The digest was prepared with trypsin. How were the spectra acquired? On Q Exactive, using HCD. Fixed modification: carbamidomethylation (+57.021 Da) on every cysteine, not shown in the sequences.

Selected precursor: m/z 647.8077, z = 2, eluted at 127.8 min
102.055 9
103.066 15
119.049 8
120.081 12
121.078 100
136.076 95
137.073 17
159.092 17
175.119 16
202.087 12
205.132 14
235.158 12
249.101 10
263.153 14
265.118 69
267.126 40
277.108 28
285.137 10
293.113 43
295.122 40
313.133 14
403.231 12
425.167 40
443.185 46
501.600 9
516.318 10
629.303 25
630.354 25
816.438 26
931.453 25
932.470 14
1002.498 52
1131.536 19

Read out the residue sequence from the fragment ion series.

The uncharged mass of the precursor at m/z 647.8077 (2+) is 1293.601 Da.

Beginning at water plus a proton (19.018), read the y ions from the C-terminus:
y1 175.119: +156.101 = R
y3 403.231: +228.112 = a gap, perhaps D + L/I, or E + V, or M + P
y4 516.318: +113.087 = L/I
y5 630.354: +114.036 = N
y6 816.438: +186.084 = W
y7 931.453: +115.015 = D
y8 1002.498: +71.045 = A
y9 1131.536: +129.038 = E
From the final y ion to the full peptide (MH+): 163.07 = Y

That gives YEADWNL[228.112]R; these steps do not settle the rest. Read L as L or I.

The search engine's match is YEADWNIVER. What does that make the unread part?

The gap of 228.112 is VE, calculated 228.111.
Total: 1293.599 Da calculated, 1293.601 Da from the precursor.

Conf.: 0.99
Matched peaks: 175.119 -> y1 | 403.231 -> y3 | 516.318 -> y4 | 630.354 -> y5 | 816.438 -> y6 | 931.453 -> y7 | 1002.498 -> y8 | 1131.536 -> y9 | 293.113 -> b2 | 265.118 -> a2 | 102.055 -> imm E | 136.076 -> imm Y | 159.092 -> imm W